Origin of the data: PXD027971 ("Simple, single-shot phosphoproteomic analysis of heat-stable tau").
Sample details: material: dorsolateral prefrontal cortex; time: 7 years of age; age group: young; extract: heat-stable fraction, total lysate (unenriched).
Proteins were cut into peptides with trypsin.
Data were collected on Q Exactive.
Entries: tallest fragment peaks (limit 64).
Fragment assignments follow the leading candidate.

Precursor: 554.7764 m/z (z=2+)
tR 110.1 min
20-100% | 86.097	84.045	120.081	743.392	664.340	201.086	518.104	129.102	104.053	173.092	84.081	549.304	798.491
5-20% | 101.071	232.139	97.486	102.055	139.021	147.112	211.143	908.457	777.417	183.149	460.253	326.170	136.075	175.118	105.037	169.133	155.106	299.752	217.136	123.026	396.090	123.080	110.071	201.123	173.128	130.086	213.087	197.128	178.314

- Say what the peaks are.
  86.097 (Imm-L/I), 84.045 (Imm-E-H2O), 120.081 (Imm-F), 664.340 (y5), 201.086 (b2), 104.053 (Imm-M), 173.092 (a2), 549.304 (y4), 102.055 (Imm-E), 908.457 (y7), 777.417 (y6), 175.118 (y1)

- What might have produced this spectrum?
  {"AEMIDFNIR": "99%"}

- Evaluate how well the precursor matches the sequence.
  The calculated m/z equals 554.7764; accordingly, the error equals 0.0 ppm.

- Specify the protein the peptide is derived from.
  Junctional adhesion molecule B (JAM2, A0A5F8AFZ4, Macaca mulatta), residues 87 to 95 (not unique: other genes encoding it, 1).